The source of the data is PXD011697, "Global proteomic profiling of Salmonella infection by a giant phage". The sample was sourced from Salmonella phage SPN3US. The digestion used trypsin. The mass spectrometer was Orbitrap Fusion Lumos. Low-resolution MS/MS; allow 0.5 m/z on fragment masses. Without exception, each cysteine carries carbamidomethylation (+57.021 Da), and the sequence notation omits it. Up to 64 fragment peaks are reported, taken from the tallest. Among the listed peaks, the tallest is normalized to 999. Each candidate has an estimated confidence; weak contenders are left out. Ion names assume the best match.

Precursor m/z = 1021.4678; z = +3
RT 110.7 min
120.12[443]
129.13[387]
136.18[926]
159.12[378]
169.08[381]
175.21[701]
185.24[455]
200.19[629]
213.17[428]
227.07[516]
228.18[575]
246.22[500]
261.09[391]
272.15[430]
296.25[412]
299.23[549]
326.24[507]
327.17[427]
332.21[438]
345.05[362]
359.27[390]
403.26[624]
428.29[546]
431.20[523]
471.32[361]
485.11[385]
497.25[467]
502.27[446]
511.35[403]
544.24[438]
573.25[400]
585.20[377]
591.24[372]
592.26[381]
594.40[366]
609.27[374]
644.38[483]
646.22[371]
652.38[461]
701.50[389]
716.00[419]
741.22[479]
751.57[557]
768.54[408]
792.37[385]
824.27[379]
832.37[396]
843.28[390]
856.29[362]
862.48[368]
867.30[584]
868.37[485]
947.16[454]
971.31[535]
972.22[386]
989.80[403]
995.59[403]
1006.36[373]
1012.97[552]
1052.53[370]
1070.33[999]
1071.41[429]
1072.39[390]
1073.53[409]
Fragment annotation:
y1	175.21
y6	741.22
y7	856.29
y8	971.31
y9	1070.33
b2	159.12
b4	345.05
immonium F	120.12
y8 isotope	972.22
y9 isotope	1071.41
Proposed peptides:
* GTSVFSGQIGEQVASALCTVVDDGTM(ox)M(ox)NR, fairly high, 90%
Mass error: +0.8 ppm
Measured neutral mass: 3061.382 Da